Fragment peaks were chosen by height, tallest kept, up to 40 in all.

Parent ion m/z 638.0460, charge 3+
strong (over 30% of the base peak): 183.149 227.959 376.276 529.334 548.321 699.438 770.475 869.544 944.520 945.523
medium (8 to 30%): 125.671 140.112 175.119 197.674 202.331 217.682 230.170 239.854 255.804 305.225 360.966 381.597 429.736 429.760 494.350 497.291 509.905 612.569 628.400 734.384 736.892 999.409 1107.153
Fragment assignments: y1 = 175.119; y4 = 548.321; y6 = 734.384; y8 = 944.520; b2 = 529.334; b3 = 628.400; b4 = 699.438; b5 = 770.475; b6 = 869.544; tag ion = 230.170; y8 13C = 945.523
Interpretation: (tmt)-WLVAAVVPIADIYPR
Certainty: 0.99
Chemical formula: C90[13C]4H147N20[15N]O21 | Intensity explained: 50% | Bonds covered: 9 of 14 | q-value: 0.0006 | Organism: Drosophila melanogaster | Precursor neutral mass: 1911.116 Da | Order not fixed by the main ion series: W1-L2, P8-I9, A10-D11, I12-P14

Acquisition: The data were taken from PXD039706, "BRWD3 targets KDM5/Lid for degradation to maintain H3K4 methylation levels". Derived from Drosophila melanogaster. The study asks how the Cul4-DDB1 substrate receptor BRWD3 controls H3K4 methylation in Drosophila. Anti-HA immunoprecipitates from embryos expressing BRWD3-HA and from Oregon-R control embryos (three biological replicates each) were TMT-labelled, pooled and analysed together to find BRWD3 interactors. Conditions of this sample: material: embryos; time: 18-24 h after egg laying; extract: anti-HA immunoprecipitation; mixed conditions: BRWD3-HA IP and Oregon-R control IP, 3 replicates each. Digestion: trypsin. Fragmentation was carried out by HCD, with Orbitrap Fusion as the instrument.